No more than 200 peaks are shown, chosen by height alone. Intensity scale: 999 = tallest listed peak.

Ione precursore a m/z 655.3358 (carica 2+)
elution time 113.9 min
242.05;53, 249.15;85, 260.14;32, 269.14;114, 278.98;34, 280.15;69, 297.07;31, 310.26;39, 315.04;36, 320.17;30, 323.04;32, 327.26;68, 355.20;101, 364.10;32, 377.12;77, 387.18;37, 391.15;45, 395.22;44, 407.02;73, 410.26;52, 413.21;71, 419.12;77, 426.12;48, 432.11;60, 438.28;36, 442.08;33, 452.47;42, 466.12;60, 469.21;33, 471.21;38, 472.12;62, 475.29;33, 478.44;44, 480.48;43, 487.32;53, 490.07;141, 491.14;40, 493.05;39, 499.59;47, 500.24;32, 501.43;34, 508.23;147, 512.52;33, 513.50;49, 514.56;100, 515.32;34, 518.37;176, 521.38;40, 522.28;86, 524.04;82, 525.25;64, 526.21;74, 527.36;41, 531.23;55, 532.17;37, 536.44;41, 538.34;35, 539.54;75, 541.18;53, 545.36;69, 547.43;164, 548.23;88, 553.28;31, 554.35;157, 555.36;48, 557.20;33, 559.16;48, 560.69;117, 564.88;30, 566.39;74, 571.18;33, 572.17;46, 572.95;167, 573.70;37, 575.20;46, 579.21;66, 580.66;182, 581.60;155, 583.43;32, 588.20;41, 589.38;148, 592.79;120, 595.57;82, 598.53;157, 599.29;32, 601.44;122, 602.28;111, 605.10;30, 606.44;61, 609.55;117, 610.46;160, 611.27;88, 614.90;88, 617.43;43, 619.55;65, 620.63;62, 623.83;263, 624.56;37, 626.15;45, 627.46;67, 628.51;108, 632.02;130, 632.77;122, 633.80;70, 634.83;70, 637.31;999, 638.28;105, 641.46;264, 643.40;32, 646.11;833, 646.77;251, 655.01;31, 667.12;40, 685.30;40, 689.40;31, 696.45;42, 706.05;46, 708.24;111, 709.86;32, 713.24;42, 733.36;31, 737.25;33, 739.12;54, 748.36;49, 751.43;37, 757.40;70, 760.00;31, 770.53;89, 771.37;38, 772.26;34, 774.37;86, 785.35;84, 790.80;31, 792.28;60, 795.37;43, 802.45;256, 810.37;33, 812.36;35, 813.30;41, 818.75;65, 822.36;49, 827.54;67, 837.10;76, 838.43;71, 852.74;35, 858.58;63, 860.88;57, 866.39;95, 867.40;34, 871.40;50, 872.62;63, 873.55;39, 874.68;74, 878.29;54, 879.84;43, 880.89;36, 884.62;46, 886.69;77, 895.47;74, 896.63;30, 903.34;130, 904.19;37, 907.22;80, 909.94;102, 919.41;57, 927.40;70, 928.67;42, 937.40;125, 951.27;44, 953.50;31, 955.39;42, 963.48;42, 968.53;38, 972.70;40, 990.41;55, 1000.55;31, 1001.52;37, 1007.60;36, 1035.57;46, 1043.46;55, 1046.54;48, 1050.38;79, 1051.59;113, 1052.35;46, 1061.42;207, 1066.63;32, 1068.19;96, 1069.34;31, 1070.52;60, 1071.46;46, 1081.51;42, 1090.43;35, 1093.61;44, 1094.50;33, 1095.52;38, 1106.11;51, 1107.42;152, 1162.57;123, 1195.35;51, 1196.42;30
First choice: ALGLYGNITSATE, very strong, 99%
Chemical formula: C57H92N14O21 | Monoisotopic mass: 1308.6561 Da | Mass error: +0.7 ppm | Explained intensity: 17% | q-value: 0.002 | Peptide ends: one end was not made by the enzyme
Interpreted peaks: 646.11 (parent-H2O++), 802.45 (b8), 1061.42 (b11), 518.37 (b5), 508.23 (y5), 903.34 (b9), 937.40 (y9-H2O), 1162.57 (b12), 355.20 (b4), 774.37 (y8-H2O or a8), 249.15 (y2), 785.35 (b8-NH3), 990.41 (b10), 242.05 (b3), 955.39 (y9), 904.19 (b9 isotope), 500.24 (b5-H2O), 689.40 (b7), 320.17 (y3)

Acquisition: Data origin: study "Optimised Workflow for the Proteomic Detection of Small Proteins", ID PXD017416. Sample conditions: organism: Bacillus subtilis; strain: 168 trp+; material: cells; extract: Arg-C digest; method: LTQ Orbitrap Elite, CID. The experiment used CID for fragmentation. Fragment masses are of low resolution, good to about 0.5 m/z.